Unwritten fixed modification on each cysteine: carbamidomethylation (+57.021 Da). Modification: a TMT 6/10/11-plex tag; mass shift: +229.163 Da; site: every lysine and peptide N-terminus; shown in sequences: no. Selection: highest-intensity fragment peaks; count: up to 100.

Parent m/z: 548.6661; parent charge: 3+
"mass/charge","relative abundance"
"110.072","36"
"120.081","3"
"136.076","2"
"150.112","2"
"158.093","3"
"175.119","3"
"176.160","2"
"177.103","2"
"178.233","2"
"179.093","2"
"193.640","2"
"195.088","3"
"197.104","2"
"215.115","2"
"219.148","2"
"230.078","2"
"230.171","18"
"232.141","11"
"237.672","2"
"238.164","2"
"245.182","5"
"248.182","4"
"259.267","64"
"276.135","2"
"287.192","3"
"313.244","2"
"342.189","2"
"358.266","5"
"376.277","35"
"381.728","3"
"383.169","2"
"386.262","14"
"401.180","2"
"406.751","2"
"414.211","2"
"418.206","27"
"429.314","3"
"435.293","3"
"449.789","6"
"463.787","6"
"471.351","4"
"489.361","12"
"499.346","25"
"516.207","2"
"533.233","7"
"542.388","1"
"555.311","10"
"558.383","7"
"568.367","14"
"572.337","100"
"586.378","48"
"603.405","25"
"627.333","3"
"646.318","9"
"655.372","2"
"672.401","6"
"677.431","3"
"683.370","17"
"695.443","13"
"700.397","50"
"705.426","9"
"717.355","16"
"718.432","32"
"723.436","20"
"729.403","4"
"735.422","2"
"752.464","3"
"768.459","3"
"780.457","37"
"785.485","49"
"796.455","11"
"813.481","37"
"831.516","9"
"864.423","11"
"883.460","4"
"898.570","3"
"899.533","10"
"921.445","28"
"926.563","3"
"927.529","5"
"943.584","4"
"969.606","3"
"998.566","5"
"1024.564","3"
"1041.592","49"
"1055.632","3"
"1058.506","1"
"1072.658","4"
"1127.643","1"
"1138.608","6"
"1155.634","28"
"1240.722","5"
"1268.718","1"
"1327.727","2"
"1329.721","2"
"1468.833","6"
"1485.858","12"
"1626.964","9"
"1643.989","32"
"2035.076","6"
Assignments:
m/z 572.337: b3
m/z 700.397: b4
m/z 1041.592: b7
m/z 785.485: a5
m/z 586.378: y3-17
m/z 813.481: b5
m/z 376.277: y1
m/z 1643.989: prec
m/z 718.432: y4
m/z 1155.634: b8
m/z 603.405: y3
m/z 230.171: intact tag
m/z 683.370: b4-17
m/z 489.361: y2
m/z 796.455: b5-17
m/z 555.311: b3-17
m/z 831.516: y5
m/z 672.401: a4
m/z 1138.608: b8-17
m/z 463.787: b6^2+
m/z 1240.722: y9-18
m/z 245.182: y2^2+
m/z 358.266: y1-18
m/z 1072.658: y7
m/z 471.351: y2-18
m/z 926.563: b6
m/z 1055.632: y7-17
m/z 1024.564: b7-17
m/z 898.570: a6
m/z 429.314: a2
m/z 342.189: b4-17^2+
m/z 230.078: internal DN
m/z 193.640: b1^2+
m/z 1127.643: a8
m/z 1268.718: b9
Possible sequences:
1. RADQLIDNIK, 99%
Molecular formula: C66[13C]8H128N18[15N]2O21
Calculated mass: 1642.9772 Da
Mass error: -0.4 ppm
Intensity explained: 56%
Protein: Aldo-keto reductase IolS (iolS, P46336)
Organism: Bacillus subtilis
Neutral mass: 1642.976 Da
Order not shown by the fragments: A2-D3
Probable second peptide in the scan: GVLSHGFALDGEGR [z=3] - y1 175.119, y2 232.141, b2 386.262, y4 418.206, b3 499.346, y5 533.233, y6 646.318, y7 717.355, b5 723.436, b6 780.457, y8 864.423, y9 921.445, b7 927.529, b8 998.566, y10 1058.506

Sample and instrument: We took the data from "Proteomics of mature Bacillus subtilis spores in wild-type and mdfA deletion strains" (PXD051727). Sample organism: Bacillus subtilis PY79. Proteolysis was carried out with trypsin. Spectrometer: Orbitrap Fusion.